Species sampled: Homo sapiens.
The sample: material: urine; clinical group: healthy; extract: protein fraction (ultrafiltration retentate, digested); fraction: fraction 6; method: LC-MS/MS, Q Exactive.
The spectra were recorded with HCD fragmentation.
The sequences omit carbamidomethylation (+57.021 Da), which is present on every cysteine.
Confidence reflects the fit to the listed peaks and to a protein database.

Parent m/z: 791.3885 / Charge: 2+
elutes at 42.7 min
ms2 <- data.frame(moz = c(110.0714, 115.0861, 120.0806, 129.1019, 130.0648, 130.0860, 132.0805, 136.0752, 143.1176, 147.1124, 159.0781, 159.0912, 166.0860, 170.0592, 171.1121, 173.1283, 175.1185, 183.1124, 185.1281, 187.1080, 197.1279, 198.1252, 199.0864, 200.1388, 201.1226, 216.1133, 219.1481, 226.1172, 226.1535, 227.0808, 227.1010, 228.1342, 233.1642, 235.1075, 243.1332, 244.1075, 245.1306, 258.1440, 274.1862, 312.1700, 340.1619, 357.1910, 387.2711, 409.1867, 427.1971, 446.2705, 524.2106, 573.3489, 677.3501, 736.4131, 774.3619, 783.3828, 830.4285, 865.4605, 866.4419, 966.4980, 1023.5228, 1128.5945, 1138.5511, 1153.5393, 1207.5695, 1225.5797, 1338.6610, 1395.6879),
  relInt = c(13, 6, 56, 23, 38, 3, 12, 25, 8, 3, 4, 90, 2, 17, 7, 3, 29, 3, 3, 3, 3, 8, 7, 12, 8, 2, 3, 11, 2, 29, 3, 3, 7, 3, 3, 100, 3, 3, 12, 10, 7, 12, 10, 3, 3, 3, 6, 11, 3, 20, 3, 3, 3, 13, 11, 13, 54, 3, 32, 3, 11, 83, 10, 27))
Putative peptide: WGISDGTEYWIVR
Certainty: 99%
Modified residues: none
Chemical formula: C74H104N18O21
Theoretical neutral mass: 1580.7623 Da
Error: +0.1 ppm
Intensity explained: 63%
Cleavages seen: 12 of 12
From protein: Cathepsin Z (CTSZ, Q9UBR2)
Location: 248-260
Taxon: Homo sapiens
Neutral mass: 1580.762 Da
Annotated peaks: 175.1185 y1 | 274.1862 y2 | 387.2711 y3 | 573.3489 y4 | 736.4131 y5 | 865.4605 y6 | 966.4980 y7 | 1023.5228 y8 | 1138.5511 y9 | 1225.5797 y10 | 1338.6610 y11 | 1395.6879 y12 | 244.1075 b2 | 357.1910 b3 | 1207.5695 y10-H2O | 216.1133 a2 | 143.1176 int(GI-CO) | 171.1121 int(GI) | 173.1283 int(IS-CO) | 183.1124 int(IS-H2O) | 201.1226 int(IS) | 258.1440 int(GIS) | 136.0752 Y immonium | 159.0912 W immonium